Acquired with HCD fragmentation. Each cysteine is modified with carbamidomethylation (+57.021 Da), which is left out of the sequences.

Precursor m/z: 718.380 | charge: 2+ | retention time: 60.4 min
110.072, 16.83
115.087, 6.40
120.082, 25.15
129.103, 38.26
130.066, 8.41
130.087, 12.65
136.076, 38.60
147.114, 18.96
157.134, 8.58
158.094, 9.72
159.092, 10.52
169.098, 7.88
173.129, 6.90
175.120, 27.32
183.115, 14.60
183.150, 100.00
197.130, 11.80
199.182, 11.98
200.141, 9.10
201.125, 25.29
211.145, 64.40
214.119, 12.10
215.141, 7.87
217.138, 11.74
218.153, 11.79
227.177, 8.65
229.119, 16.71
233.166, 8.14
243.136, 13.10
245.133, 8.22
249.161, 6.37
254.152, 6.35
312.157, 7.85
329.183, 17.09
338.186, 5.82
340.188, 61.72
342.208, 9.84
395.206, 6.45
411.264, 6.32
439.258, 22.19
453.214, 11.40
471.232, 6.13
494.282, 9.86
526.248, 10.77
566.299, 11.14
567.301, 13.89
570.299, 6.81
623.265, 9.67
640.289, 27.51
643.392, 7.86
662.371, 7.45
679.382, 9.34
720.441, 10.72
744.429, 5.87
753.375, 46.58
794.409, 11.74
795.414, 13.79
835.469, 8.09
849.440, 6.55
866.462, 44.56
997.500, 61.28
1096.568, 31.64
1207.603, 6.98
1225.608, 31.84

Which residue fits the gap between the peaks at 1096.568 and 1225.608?
The spacing comes out at 129.040. That corresponds to glutamate (E), residue mass 129.043.

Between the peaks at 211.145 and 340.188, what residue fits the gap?
The spacing comes out at 129.043. That corresponds to glutamate (E), residue mass 129.043.

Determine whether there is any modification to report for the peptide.
The answer is no.

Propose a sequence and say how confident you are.
PLEVMLLNMGYR
Reliability: confident, 99%

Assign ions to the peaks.
136.076 (immonium Y), 158.094 (y1-NH3), 175.120 (y1), 183.150 (a2), 199.182 (internal LL-CO), 201.125 (internal EV-CO), 211.145 (b2), 215.141 (internal LE-CO), 217.138 (internal ML-CO), 227.177 (internal LL), 229.119 (internal EV), 243.136 (internal LE), 245.133 (internal ML), 338.186 (y2), 340.188 (b3), 395.206 (y3), 411.264 (a4), 439.258 (b4), 526.248 (y4), 570.299 (b5), 623.265 (y5-NH3), 640.289 (y5), 753.375 (y6), 849.440 (y7-NH3), 866.462 (y7), 997.500 (y8), 1096.568 (y9), 1207.603 (y10-H2O), 1225.608 (y10)

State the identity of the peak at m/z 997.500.
The m/z 997.500 peak is y8, meaning the last 8 residues (MLLNMGYR), charge 1+.

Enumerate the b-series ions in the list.
b2, b3, b4 and b5.